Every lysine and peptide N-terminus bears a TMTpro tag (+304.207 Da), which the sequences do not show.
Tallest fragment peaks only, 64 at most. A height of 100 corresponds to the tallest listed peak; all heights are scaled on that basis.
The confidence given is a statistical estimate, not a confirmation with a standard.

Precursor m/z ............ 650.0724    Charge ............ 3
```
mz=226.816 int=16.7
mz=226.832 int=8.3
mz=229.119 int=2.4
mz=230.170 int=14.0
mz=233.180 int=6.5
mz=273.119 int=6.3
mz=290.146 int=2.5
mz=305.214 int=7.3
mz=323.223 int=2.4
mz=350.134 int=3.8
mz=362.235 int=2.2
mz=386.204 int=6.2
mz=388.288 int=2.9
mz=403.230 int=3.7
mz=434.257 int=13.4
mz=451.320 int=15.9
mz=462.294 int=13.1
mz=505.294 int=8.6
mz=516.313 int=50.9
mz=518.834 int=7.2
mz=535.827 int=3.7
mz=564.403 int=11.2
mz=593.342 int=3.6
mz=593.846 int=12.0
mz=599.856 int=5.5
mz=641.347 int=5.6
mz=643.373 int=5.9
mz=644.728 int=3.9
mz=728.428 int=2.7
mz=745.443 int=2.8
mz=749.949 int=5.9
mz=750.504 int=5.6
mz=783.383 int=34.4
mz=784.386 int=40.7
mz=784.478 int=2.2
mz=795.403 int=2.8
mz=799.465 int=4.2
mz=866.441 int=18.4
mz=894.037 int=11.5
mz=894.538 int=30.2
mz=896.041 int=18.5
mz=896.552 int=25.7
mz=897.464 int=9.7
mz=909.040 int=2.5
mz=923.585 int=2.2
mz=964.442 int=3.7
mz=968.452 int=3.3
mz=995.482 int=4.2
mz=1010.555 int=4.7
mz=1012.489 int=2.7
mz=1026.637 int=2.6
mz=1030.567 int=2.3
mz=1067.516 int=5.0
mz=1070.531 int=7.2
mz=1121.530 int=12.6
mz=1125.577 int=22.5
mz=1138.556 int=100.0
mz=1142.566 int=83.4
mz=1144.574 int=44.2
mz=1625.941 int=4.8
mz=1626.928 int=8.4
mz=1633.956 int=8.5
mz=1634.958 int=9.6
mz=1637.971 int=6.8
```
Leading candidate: GKEFQSVLK
Estimated confidence: 0.90
Modifications: only the fixed ones | Monoisotopic mass: 1947.1975 Da | Precursor mass error: -1.1 ppm | Explained intensity: 9% | Bond coverage: 7 of 8 | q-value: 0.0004 | Protein match: Aspartate ammonia-lyase (aspA, Q6MJC4) | Residues whose order the peaks leave open: K2-E3
Labelled peaks:
305.21,cleaved tag
362.24,b1
451.32,y1
462.29,b3²⁺
535.83,b4²⁺
564.40,y2
599.86,b5²⁺
643.37,b6²⁺
750.50,y4
923.59,b3

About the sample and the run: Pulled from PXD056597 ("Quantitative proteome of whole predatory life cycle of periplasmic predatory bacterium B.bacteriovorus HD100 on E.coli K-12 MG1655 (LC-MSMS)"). Source species: Bdellovibrio bacteriovorus HD100. Sample details: strain: HD100 and K-12 MG1655; material: cell pellet; genotype: wild type; medium: Ca/HEPES buffer. Digestion protease: trypsin. The data come from Orbitrap Fusion Lumos.